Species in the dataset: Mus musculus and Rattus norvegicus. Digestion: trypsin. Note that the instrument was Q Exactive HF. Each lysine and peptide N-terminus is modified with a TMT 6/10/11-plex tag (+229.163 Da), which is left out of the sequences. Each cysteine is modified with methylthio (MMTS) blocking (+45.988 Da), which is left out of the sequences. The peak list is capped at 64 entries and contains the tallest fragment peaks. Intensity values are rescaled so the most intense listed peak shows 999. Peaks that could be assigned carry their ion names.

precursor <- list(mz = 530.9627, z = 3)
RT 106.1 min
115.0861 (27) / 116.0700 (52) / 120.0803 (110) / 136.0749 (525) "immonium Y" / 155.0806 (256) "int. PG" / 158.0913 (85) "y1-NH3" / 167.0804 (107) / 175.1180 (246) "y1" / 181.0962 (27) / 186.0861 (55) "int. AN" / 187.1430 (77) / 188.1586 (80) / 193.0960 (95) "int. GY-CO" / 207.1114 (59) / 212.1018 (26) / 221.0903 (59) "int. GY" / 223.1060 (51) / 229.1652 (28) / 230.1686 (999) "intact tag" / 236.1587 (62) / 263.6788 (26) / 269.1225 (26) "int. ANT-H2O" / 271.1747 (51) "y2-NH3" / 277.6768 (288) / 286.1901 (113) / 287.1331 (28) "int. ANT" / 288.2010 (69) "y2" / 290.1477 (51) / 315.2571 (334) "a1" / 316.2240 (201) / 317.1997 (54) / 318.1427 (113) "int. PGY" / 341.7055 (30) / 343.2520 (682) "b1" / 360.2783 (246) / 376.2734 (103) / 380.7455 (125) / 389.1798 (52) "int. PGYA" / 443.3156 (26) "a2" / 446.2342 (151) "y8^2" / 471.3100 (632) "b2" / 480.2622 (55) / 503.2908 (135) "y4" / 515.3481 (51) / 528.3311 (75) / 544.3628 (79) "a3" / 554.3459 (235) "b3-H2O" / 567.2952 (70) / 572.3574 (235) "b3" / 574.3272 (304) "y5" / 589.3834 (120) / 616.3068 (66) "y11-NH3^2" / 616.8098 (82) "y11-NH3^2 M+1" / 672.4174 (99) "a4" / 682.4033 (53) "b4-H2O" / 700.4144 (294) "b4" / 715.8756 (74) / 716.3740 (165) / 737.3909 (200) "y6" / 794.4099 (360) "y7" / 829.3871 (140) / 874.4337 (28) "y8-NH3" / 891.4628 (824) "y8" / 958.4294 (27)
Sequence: IQTQPGYANTLR
Reliability: 0.99
Runners-up: none
Elemental formula: C67[13C]4H116N19[15N]O21 | Precursor neutral mass: 1589.866 Da